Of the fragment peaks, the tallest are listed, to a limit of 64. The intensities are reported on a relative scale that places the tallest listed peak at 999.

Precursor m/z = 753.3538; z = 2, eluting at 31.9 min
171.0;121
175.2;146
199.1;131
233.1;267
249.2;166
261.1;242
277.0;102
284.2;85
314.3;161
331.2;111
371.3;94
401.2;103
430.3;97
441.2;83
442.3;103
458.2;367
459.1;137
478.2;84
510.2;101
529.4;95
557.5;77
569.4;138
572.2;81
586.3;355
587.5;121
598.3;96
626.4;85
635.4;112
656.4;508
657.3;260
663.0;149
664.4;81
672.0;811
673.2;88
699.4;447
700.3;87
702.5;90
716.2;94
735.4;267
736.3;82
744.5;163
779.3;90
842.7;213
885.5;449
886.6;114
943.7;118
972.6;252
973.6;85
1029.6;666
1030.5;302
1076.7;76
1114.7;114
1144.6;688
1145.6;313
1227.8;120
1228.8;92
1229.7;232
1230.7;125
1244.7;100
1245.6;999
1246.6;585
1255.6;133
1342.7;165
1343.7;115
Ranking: {"YPTDGSWIQGPER": 0.99}
Formula: C67H96N18O22
Calculated monoisotopic mass: 1504.6947 Da
Error: -1.1 ppm
Explained intensity: 61%
Backbone bonds with an ion: 11 of 12
Measured neutral mass: 1504.693 Da
Matched peaks:
y1 +R 175.2
y3 +PE 401.2
y4 +G 458.2
y5 +Q 586.3
y6 +I 699.4
y7 +W 885.5
y8 +S 972.6
y9 +G 1029.6
y10 +D 1144.6
y11 +T 1245.6
y12 +P 1342.7
y12²⁺ 672.0
b2 +YP 261.1
y5-NH3 569.4
a2 233.1
a7 779.3
prec-H2O²⁺ 744.5
y5 13C 587.5
y6 13C 700.3
y7 13C 886.6
y8 13C 973.6
y9 13C 1030.5
y10 13C 1145.6
y11 13C 1246.6
y12 13C 1343.7

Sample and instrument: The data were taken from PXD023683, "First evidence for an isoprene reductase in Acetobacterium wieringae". Sample details: organism: enrichment culture (Acetobacterium wieringae and Comamonas sp.); material: cells; medium: H2/bicarbonate minimal medium; treatment: no isoprene; time: 10 days. enzyme=trypsin. Fragment spectra were generated by HCD and measured on Orbitrap Fusion Lumos. Fragment tolerance: 0.5 m/z.